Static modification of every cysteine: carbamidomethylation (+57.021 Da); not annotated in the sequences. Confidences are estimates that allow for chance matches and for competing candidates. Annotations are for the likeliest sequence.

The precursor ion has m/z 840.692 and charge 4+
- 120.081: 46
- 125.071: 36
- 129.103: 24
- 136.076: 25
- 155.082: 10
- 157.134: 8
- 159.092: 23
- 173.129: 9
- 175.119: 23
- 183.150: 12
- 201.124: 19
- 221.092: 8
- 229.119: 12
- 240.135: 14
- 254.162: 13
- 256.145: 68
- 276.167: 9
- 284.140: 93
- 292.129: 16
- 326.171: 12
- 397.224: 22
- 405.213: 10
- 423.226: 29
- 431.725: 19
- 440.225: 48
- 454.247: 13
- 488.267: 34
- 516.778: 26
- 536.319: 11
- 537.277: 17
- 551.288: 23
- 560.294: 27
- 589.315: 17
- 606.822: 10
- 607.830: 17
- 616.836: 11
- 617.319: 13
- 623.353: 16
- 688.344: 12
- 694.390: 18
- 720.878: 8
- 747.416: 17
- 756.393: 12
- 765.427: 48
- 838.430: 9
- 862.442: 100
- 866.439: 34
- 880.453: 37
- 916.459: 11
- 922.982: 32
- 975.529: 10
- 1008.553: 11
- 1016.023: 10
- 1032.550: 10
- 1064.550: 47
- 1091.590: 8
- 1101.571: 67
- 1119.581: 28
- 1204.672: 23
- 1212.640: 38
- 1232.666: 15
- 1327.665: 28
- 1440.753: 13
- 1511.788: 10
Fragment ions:
175.119 → y1 +R
276.167 → y2 +T
536.319 → y4 +FL
623.353 → y5 +S
694.390 → y6 +A
765.427 → y7 +A
880.453 → y8 +D
1008.553 → y9 +K
1212.640 → y11 +FG
606.822 → y11^2+
1327.665 → y12 +D
1440.753 → y13 +L
720.878 → y13^2+
1511.788 → y14 +A
756.393 → y14^2+
866.439 → y16^2+ +GY
922.982 → y17^2+ +L
1016.023 → y18^2+ +W
1064.550 → y19^2+ +P
254.162 → b2 +RP
440.225 → b4 +GE
537.277 → b5 +P
747.416 → b7 +PL
862.442 → b8 +D
431.725 → b8^2+
975.529 → b9 +L
488.267 → b9^2+
1032.550 → b10 +G
516.778 → b10^2+
1119.581 → b11 +S
560.294 → b11^2+
1232.666 → b12 +I
616.836 → b12^2+
1101.571 → b11-H2O
551.288 → b11-H2O^2+
607.830 → b12-H2O^2+
1091.590 → a11
1204.672 → a12
155.082 → internal PG
173.129 → internal SI-CO
201.124 → internal SI
221.092 → internal GY
229.119 → internal LD
256.145 → internal PW-CO
284.140 → internal PW
292.129 → internal GYA
326.171 → internal PLD
397.224 → internal IPW
405.213 → internal LGYA
423.226 → internal PPLD
454.247 → internal PWLG
688.344 → internal PWLGYA
120.081 → imm(F)
136.076 → imm(Y)
159.092 → imm(W)
Shortlist:
* RPGEPPLDLGSIPWLGYALDFGKDAASFLTR [high, 99%]
Molecular formula: C156H235N39O44
Calculated mass: 3358.7350 Da
Explained intensity: 90%
Backbone bonds with an ion: 24 of 30
From protein: Prostacyclin synthase (PTGIS, Q16647)
Residues: 26-56
Measured neutral mass: 3358.739 Da

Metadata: The sample was prepared from Homo sapiens. Sample conditions: material: primary fibroblasts; treatment: untreated control; extract: cytoplasmic fraction; method: LC-MS/MS data-dependent, Q Exactive, label-free. The digesting enzyme was trypsin. Ion dissociation was performed by HCD.